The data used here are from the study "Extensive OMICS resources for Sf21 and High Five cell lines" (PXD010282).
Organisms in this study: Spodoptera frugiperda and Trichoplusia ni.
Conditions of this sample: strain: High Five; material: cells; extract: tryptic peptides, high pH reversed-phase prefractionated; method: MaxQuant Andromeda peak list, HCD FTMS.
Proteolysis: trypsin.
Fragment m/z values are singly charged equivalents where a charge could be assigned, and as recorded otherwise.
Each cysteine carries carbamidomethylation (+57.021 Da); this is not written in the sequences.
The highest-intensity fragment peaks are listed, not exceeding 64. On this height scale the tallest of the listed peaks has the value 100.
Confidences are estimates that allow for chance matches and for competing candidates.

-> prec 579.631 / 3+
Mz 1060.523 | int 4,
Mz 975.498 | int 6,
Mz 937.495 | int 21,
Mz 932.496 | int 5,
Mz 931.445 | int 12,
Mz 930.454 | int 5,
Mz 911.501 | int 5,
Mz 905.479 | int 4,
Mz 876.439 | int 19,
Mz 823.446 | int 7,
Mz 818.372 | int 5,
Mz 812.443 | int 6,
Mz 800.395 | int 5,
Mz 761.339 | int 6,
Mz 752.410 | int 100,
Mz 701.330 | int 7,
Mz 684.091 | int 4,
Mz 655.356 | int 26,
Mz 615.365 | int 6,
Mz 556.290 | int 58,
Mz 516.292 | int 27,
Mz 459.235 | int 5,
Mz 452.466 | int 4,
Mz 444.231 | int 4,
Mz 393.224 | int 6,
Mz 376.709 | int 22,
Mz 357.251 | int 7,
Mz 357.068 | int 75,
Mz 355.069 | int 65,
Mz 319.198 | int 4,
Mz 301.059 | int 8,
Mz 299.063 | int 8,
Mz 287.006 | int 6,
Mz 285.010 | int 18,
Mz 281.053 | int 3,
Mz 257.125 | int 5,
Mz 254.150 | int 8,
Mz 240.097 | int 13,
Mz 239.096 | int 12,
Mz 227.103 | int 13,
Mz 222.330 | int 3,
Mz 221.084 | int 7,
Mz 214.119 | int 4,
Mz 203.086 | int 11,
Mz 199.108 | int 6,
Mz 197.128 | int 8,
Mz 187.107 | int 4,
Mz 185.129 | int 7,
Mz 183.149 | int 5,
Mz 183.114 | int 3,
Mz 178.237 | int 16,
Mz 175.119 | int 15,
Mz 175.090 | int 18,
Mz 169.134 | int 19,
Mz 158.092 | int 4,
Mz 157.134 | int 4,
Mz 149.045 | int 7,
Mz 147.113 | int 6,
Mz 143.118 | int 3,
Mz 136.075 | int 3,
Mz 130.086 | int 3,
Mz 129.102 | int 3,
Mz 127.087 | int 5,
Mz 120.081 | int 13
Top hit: AMIQQEVNAPVYFAR - 0.99
Mods: none; Chemical formula: C78H121N21O22S; Share of listed intensity explained: 40%; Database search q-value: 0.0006; Measured neutral mass: 1735.871 Da; Specificity: one end was not made by the enzyme; Residues whose order the peaks leave open: A1-M2, I3-Q4, Q5-E6, F13-A14
Fragment ions:
175.12 y1
393.22 y3
556.29 y4
655.36 y5
752.41 y6
376.71 y6²⁺
823.45 y7
937.50 y8
203.09 b2
444.23 b4
701.33 b6
800.40 b7
158.09 y1-NH3
175.09 a2
120.08 immonium F
136.08 immonium Y